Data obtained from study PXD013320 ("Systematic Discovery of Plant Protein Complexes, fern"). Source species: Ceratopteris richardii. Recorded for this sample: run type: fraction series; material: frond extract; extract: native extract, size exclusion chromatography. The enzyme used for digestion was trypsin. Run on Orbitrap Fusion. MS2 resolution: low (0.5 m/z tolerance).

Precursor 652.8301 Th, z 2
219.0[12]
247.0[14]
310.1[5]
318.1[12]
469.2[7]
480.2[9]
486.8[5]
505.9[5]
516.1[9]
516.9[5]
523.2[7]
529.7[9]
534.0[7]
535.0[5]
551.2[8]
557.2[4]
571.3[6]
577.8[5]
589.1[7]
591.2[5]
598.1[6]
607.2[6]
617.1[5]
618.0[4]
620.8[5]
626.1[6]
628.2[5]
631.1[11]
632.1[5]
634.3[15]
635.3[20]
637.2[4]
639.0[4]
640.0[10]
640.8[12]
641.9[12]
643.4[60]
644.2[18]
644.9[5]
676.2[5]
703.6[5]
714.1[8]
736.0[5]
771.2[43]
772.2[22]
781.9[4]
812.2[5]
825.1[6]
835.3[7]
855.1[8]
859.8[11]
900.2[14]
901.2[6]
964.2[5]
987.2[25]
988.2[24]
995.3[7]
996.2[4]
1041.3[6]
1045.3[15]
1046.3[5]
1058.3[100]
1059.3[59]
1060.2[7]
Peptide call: FVASEGYAGLYK
How sure: near certain
PTMs: none; Theoretical neutral mass: 1303.6449 Da; Explained intensity: 58%; Backbone bonds with an ion: 8 of 11; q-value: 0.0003; Observed mass: 1303.646 Da; Order not shown by the fragments: F1-V2, G9-L10, Y11-K12
Fragment ions:
- 1058.3: y10
- 643.4: prec-H2O++
- 1059.3: y10 isotope
- 771.2: y7
- 987.2: y9
- 772.2: y7 isotope
- 900.2: y8
- 247.0: b2
- 318.1: b3
- 219.0: a2
- 529.7: y10++
- 516.1: b5-H2O
- 480.2: y4
- 714.1: y6
- 551.2: y5
- 995.3: b10
- 901.2: y8 isotope
- 1041.3: y10-NH3
- 825.1: b8
- 310.1: y2
- 505.9: a5
- 591.2: b6
- 996.2: b10 isotope